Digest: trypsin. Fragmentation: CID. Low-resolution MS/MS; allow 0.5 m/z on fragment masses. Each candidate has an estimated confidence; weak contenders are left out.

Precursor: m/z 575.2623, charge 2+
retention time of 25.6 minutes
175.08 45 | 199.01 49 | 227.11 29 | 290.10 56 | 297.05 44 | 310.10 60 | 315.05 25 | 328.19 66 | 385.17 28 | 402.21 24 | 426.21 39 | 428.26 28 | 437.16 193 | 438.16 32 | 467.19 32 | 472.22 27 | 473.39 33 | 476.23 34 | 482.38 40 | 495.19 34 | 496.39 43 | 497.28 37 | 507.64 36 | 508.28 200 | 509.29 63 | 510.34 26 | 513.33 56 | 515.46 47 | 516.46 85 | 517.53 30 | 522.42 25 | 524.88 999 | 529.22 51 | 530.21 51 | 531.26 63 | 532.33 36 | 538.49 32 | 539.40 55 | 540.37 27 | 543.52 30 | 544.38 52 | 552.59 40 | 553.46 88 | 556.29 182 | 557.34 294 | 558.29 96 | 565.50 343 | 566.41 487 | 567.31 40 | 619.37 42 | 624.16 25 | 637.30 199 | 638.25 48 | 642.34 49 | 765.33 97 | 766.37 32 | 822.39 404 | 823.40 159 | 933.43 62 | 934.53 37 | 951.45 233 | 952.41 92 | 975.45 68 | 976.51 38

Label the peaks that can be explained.
y1 175.08, y2 290.10, b3 328.19, b4 385.17, y3 437.16, y3 M+1 438.16, y8++ 476.23, b5-H2O 495.19, y4 508.28, y4 M+1 509.29, b5 513.33, y9++ 524.88, p-H2O++ 566.41, y5-H2O 619.37, y5 637.30, y5 M+1 638.25, b6 642.34, y6 765.33, y6 M+1 766.37, y7 822.39, y7 M+1 823.40, y8-H2O 933.43, y8-H2O M+1 934.53, y8 951.45, y8 M+1 952.41, b9 975.45, b9 M+1 976.51

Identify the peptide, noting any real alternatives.
TPEGQEAFDR
Estimated confidence: very high
Close rivals: none close